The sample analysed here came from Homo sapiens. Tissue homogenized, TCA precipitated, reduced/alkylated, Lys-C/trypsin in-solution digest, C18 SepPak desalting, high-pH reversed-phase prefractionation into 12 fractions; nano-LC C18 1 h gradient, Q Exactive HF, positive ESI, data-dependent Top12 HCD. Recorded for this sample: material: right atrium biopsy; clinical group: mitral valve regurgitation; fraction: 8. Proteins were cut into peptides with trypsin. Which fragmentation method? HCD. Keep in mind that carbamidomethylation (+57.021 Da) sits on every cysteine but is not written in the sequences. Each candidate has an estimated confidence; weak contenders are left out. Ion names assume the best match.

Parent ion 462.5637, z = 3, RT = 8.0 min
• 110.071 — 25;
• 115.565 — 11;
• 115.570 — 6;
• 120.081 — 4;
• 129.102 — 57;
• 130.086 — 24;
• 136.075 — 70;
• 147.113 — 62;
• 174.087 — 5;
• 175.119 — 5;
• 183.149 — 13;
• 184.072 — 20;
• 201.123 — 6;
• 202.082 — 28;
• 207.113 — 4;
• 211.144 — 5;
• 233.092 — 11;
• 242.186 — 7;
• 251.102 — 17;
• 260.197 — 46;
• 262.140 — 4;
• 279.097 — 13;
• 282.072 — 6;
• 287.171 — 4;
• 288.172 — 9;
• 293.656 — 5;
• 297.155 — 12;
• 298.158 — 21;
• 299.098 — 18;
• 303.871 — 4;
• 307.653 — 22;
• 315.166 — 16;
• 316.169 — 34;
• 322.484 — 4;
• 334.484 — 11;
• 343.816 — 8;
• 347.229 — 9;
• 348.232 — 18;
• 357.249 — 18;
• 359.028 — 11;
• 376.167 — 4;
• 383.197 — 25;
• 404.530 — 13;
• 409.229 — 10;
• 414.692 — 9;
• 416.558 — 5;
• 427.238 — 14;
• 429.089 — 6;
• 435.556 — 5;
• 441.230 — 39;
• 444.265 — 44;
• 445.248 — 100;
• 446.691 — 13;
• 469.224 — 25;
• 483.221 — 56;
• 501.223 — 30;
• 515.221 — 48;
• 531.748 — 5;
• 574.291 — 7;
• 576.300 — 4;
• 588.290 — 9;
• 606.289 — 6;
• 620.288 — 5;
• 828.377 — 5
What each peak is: 147.113 [y_1]; 129.102 [y_1-H2O]; 515.221 [b_8++]; 260.197 [y_2]; 441.230 [p-CH4SO+++]; 110.071 [immonium H]; 130.086 [y_1-NH3]; 307.653 [b_5++]; 357.249 [y_3]; 446.691 [b_7++]; 242.186 [y_2-H2O]; 606.289 [y_10-H2O++]; 620.288 [b_10++]; 828.377 [b_7-CH4SO]
Peptide candidates: {"RRGEDM(+15.99)MHPLK": "toss-up", "RRGEDMM(+15.99)HPLK": "toss-up"}
Neutral mass: 1384.669 Da